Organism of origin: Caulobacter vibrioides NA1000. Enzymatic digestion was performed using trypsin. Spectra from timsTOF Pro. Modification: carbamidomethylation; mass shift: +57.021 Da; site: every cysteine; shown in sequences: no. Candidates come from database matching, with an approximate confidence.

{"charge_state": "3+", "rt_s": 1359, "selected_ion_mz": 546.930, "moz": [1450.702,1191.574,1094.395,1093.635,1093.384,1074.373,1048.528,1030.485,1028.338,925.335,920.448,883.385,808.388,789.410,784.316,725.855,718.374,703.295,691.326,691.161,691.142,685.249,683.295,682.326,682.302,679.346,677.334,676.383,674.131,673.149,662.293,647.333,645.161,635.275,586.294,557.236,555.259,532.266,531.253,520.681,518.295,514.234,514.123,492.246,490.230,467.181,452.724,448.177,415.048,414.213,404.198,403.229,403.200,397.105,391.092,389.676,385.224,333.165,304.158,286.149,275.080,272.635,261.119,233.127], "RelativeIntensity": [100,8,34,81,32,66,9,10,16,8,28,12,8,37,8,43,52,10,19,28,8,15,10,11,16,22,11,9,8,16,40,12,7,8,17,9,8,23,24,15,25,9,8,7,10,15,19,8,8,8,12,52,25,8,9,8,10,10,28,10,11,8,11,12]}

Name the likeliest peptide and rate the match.
STPYAAQMAAEDAGKK [almost certain]

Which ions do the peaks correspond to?
| m/z | ion |
|---|---|
| 403.200 | int PYAA |
| 518.295 | y5 |
| 647.333 | y6 |
| 662.293 | int PYAAQM |
| 677.334 | y13(2+) |
| 718.374 | y7 |
| 725.855 | y14(2+) |
| 789.410 | y8 |
| 920.448 | y9 |
| 1450.702 | y14 |

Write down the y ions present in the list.
y5, y6, y7, y8, y9, y13 and y14.

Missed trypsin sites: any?
1 in total, after K15.

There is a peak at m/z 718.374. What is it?
The ion y7 gives the peak at m/z 718.374; it corresponds to the last 7 residues (AEDAGKK), charge 1+.

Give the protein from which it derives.
Small ribosomal subunit protein uS11 (rpsK, B8H4F7), residues 58 to 73.